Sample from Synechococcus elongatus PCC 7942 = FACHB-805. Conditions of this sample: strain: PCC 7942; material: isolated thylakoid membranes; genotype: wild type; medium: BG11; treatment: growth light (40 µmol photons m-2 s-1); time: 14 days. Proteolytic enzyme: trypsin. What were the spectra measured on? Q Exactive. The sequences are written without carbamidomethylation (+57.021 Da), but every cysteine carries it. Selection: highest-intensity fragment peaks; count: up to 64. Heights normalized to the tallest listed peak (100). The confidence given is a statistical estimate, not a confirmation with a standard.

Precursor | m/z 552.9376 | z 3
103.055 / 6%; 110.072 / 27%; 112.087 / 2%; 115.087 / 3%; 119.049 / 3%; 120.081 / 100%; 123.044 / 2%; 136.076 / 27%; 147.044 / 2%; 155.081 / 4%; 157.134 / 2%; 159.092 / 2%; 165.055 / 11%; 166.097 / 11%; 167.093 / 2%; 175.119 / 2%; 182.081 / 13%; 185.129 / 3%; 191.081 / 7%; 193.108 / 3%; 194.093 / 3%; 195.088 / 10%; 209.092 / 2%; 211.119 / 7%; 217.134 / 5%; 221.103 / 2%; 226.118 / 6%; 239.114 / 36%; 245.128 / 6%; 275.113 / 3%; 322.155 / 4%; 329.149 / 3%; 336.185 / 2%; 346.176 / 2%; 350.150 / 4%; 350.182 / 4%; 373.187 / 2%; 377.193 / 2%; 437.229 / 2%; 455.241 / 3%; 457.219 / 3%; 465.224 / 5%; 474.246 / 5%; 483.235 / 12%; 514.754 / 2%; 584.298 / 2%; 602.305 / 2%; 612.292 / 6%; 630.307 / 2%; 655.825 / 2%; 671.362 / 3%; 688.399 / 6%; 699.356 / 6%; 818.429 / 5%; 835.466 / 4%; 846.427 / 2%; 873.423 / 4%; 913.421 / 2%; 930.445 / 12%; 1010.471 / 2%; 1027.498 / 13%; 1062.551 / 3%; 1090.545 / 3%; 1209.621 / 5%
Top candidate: HTPFFPGYRPQFY [0.99]
Mods: none
Molecular formula: C83H105N19O18
Theoretical neutral mass: 1655.7885 Da
Share of listed intensity explained: 72%
Cleavages seen: 7 of 12
Protein: Elongation factor Tu (tuf, P33171)
Position in protein: 330-342
Protein's organism: Synechococcus elongatus
Termini: one end was not made by the enzyme
Stretches of unproven order: H1-T2, P3-F4, Y8-Q11
Ion assignments:
ion	m/z
y1	182.081
y2	329.149
y6	873.423
y7	930.445
y8	1027.498
b2	239.114
b4	483.235
b5	630.307
y7-NH3	913.421
y8-NH3	1010.471
b2-H2O	221.103
b4-H2O	465.224
b5-H2O	612.292
b11-H2O 2+	655.825
a2	211.119
a4	455.241
a5	602.305
internal PG	155.081
internal PF-CO	217.134
internal PQ	226.118
internal PF	245.128
internal TPF	346.176
internal PQF	373.187
internal GYR	377.193
internal PGYR	474.246
internal PGYRPQ	699.356
imm. H	110.072
imm. R-NH3	112.087
imm. F	120.081
imm. Y	136.076